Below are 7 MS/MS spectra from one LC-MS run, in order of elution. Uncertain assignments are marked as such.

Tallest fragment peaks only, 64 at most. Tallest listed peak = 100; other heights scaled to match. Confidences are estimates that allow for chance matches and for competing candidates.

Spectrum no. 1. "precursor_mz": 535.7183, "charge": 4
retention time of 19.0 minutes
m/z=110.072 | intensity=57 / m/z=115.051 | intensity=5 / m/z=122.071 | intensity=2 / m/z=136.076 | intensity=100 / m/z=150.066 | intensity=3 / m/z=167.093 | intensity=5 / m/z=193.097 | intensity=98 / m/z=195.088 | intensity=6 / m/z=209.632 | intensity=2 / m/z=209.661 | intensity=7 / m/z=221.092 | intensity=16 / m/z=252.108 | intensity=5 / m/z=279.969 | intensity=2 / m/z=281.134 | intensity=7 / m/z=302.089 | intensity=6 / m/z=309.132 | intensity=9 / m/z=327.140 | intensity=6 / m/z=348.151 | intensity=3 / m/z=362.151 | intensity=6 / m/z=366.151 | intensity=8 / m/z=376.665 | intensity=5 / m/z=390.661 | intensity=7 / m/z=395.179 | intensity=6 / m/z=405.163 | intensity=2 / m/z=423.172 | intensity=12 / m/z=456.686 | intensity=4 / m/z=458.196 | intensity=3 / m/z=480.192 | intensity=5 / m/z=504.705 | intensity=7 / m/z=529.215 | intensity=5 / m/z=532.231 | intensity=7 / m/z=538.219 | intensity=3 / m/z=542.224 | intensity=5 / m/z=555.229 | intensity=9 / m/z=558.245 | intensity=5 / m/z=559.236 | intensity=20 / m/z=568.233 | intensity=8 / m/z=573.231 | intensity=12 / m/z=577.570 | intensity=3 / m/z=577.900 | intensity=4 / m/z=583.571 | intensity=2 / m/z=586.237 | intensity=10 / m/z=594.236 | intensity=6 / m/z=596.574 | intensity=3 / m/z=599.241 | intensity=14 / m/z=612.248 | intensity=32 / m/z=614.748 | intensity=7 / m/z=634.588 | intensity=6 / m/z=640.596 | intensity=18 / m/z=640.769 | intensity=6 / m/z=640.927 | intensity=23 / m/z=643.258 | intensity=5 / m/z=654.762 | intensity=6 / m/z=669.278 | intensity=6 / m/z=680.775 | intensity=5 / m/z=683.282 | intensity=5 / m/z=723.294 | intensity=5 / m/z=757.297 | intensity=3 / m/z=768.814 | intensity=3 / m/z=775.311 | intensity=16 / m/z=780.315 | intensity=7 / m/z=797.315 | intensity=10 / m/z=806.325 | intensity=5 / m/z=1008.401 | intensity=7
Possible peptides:
- GHVEMDQDGNNGGMSPYM[Oxidation]GK | tentative
- GHVEMDQDGNNGGM[Oxidation]SPYMGK | doubtful
Too few site-determining ions to place the modification firmly.
Matched peaks (top candidate): [(529.215, "y10^2"), (586.237, "y11^2"), (614.748, "y12^2"), (195.088, "b2"), (669.278, "b6"), (797.315, "b7"), (456.686, "b8^2"), (599.241, "b11^2"), (167.093, "a2"), (348.151, "internal SPY"), (110.072, "Imm-H"), (136.076, "Imm-Y")]

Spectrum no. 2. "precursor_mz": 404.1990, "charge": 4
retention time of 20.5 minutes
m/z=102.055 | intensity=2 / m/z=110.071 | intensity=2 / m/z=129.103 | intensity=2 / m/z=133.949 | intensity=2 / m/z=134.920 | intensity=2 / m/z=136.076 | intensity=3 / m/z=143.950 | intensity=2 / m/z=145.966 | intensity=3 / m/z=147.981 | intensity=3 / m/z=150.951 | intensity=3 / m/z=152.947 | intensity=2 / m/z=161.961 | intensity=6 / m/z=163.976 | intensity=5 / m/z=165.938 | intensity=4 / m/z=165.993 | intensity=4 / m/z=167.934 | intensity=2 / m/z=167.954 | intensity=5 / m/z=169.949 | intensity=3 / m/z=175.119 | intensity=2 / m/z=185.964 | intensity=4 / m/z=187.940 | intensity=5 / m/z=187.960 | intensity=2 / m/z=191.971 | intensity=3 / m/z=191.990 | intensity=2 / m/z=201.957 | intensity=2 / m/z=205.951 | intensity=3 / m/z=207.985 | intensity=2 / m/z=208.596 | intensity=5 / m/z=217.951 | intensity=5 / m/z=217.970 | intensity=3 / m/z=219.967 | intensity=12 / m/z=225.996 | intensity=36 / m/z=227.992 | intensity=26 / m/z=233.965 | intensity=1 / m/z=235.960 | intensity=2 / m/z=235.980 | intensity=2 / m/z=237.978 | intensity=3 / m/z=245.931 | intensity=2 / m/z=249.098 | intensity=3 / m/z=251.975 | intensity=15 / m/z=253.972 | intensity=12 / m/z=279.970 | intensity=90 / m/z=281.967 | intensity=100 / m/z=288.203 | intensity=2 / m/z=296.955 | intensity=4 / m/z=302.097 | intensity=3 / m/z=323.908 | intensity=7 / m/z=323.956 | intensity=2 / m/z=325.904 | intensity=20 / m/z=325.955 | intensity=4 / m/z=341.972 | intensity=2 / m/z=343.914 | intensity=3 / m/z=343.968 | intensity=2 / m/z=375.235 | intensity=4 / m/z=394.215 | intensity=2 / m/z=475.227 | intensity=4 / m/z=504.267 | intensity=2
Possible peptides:
- EHLEKDKDDESLR | fairly confident
Matched peaks: [(175.119, "y1"), (288.203, "y2"), (375.235, "y3"), (249.098, "b2-H2O"), (102.055, "a1"), (110.071, "Imm-H")]

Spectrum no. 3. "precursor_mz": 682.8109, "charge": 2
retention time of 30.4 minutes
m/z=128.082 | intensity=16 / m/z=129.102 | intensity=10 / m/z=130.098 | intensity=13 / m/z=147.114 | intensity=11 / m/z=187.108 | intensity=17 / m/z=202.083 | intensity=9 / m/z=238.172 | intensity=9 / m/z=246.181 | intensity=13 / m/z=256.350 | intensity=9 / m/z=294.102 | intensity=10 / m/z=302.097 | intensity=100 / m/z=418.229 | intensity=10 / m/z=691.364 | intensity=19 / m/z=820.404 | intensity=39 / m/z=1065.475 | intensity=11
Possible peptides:
- VSNDEESSVGDVK | confident
Matched peaks: [(147.114, "y1"), (246.181, "y2"), (418.229, "y4"), (691.364, "y7"), (820.404, "y8"), (187.108, "b2"), (129.102, "y1-H2O")]

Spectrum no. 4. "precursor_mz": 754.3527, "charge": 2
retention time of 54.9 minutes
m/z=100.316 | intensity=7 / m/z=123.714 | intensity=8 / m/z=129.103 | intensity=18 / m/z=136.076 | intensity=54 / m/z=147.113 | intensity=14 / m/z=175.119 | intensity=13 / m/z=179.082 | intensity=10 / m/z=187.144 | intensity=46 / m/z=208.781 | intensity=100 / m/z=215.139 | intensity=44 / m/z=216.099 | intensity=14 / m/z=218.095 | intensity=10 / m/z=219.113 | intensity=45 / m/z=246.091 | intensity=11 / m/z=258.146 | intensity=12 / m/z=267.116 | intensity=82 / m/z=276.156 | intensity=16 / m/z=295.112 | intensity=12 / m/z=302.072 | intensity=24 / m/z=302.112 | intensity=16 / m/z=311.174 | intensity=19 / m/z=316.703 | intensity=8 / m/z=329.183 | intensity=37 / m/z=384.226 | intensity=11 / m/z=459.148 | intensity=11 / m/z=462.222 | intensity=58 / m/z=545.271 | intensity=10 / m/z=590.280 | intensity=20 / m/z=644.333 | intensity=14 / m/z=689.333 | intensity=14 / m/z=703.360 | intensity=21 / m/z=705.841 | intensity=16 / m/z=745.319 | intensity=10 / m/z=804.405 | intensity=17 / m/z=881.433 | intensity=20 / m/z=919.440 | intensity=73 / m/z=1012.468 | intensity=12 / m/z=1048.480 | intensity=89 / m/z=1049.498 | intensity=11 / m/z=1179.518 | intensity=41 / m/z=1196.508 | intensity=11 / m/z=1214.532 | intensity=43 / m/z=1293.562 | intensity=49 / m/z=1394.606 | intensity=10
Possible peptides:
- LTNMEDTLQGEEK | confident
Matched peaks: [(147.113, "y1"), (276.156, "y2"), (462.222, "y4"), (590.280, "y5"), (703.360, "y6"), (804.405, "y7"), (919.440, "y8"), (1048.480, "y9"), (1179.518, "y10"), (1293.562, "y11"), (1394.606, "y12"), (215.139, "b2"), (329.183, "b3"), (129.103, "y1-H2O"), (258.146, "y2-H2O"), (311.174, "b3-H2O"), (1214.532, "b11-H2O"), (187.144, "a2"), (216.099, "internal TN"), (218.095, "internal NM-CO"), (246.091, "internal NM")]

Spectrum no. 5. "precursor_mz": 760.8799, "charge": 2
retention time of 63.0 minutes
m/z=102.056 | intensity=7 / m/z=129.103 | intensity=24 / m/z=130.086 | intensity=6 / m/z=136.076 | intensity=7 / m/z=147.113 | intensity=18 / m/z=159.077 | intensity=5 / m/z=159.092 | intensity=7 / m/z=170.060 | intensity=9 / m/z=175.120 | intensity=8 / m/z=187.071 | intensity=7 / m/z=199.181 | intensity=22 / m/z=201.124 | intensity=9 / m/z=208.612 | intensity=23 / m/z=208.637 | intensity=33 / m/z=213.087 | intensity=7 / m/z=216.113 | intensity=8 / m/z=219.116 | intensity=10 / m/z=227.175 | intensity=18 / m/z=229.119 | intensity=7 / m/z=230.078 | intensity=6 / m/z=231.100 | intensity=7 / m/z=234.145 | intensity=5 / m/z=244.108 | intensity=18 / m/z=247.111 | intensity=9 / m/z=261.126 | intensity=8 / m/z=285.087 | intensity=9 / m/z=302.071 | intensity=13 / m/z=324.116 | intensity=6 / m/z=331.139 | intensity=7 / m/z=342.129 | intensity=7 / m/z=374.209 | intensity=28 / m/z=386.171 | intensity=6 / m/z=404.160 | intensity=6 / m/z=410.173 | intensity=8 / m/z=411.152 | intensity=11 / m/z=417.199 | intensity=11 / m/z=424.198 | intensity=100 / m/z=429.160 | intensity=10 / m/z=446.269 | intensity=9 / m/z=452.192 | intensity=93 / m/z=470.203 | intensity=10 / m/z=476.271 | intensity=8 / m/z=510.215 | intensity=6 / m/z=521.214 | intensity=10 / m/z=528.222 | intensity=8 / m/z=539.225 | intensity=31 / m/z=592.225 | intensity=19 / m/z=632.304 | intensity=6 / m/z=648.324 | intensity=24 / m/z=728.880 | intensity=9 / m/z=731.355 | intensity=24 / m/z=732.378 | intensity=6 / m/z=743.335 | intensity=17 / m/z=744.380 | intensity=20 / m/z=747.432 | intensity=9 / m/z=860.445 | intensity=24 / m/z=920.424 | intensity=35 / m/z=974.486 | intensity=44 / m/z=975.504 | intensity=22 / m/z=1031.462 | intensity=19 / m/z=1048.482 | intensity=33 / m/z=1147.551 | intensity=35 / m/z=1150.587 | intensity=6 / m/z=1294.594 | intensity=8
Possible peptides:
- LLM[Oxidation]VQAEDTDELK | fairly confident
Matched peaks: [(147.113, "y1"), (920.424, "y8"), (1048.482, "y9"), (1147.551, "y10"), (1294.594, "y11"), (227.175, "b2"), (374.209, "b3"), (129.103, "y1-H2O"), (130.086, "y1-NH3"), (1031.462, "y9-NH3"), (199.181, "a2"), (728.880, "p-CH4SO^2"), (102.056, "Imm-E")]

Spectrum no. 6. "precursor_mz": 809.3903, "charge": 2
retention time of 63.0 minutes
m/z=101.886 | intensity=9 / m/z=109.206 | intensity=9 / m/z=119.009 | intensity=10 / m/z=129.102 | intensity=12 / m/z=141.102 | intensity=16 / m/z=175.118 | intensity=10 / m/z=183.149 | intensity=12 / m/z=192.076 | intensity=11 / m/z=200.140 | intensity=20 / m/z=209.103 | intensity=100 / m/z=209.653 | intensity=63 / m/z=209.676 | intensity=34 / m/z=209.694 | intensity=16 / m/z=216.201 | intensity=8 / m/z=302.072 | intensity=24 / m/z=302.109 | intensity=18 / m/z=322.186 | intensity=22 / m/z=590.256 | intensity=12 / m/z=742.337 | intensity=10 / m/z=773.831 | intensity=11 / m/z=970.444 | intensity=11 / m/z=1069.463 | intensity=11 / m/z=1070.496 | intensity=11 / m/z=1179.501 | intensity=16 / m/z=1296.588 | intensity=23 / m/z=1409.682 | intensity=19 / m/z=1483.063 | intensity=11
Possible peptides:
- AHIQVC[Carbamidomethyl]SEEEFLR | fairly confident
Matched peaks: [(175.118, "y1"), (1069.463, "y8"), (1296.588, "y10"), (1409.682, "y11"), (209.103, "b2"), (322.186, "b3")]

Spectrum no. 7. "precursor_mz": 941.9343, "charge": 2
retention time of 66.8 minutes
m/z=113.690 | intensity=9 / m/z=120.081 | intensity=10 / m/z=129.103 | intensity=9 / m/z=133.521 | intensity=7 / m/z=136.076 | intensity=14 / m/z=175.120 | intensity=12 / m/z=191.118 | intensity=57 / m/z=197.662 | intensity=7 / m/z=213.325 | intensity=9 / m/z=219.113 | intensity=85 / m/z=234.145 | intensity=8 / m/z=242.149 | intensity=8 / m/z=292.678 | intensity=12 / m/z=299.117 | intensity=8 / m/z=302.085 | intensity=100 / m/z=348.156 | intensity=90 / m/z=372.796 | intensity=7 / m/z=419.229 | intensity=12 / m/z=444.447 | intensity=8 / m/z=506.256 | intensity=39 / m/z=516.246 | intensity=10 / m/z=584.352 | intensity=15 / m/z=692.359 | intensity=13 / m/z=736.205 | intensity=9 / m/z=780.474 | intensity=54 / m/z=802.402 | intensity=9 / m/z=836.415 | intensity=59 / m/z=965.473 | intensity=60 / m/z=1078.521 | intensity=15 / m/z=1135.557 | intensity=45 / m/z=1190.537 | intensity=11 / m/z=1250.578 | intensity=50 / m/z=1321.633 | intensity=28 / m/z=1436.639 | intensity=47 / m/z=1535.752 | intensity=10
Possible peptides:
- AFEVDADGLEGSSVSNASK | confident
Matched peaks: [(234.145, "y2"), (419.229, "y4"), (506.256, "y5"), (692.359, "y7"), (836.415, "y9"), (1078.521, "y11"), (1135.557, "y12"), (1250.578, "y13"), (1321.633, "y14"), (1436.639, "y15"), (219.113, "b2"), (348.156, "b3"), (129.103, "y1-H2O"), (191.118, "a2"), (120.081, "Imm-F")]

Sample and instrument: The sample analysed here came from Arabidopsis thaliana. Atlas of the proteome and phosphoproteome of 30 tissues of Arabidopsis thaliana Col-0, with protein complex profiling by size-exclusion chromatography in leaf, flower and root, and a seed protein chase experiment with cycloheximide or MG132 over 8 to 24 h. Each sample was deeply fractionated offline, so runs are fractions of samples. The sample: strain: Columbia-0; genotype: wild type. Enzyme used for proteolysis: trypsin. Fragmentation by HCD; spectra measured on Q Exactive HF.